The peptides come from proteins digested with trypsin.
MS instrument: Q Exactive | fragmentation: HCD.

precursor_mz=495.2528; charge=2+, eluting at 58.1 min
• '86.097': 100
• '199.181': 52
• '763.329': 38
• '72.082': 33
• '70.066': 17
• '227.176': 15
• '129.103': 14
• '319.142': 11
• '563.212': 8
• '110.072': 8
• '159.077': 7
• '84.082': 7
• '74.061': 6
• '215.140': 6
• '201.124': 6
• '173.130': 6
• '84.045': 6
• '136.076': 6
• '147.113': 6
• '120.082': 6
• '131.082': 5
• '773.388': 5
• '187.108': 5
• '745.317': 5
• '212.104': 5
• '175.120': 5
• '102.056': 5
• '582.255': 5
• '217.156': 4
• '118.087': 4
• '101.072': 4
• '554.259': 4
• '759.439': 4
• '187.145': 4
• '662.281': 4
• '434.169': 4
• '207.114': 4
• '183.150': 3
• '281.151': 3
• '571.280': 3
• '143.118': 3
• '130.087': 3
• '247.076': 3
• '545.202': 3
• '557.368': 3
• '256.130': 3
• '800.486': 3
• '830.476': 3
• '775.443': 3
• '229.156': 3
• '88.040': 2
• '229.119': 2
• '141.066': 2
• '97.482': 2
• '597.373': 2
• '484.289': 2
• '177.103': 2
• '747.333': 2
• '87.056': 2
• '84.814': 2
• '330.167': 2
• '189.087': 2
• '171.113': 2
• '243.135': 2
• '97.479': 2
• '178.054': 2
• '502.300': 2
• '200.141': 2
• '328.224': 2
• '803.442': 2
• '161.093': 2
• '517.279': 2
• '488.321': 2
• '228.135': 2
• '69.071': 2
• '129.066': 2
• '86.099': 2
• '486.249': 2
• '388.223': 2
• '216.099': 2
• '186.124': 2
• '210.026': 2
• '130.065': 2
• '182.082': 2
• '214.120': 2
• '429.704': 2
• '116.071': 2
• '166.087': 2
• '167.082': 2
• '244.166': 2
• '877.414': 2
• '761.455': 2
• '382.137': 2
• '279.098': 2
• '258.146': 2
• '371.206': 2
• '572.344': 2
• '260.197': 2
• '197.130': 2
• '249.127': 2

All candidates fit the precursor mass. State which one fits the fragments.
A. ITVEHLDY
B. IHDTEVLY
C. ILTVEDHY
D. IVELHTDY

Answer: C

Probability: 98%
Interpreted peaks: 72.082 [imm V] | 74.061 [imm T] | 84.045 [imm E-H2O] | 86.097 [imm L/I] | 88.040 [imm D] | 102.056 [imm E] | 110.072 [imm H] | 136.076 [imm Y] | 173.130 [int TV-CO] | 182.082 [y1+] | 187.145 [int LT-CO] | 197.130 [int LT-H2O] | 199.181 [a2+] | 201.124 [int TV] | 215.140 [int LT] | 227.176 [b2+] | 229.119 [int VE] | 319.142 [y2+] | 328.224 [b3+] | 330.167 [int TVE] | 382.137 [int EDH] | 429.704 [y7-H2O++] | 434.169 [y3+] | 486.249 [p-H2O++] | 545.202 [y4-H2O+] | 563.212 [y4+] | 662.281 [y5+] | 745.317 [y6-H2O+] | 763.329 [y6+]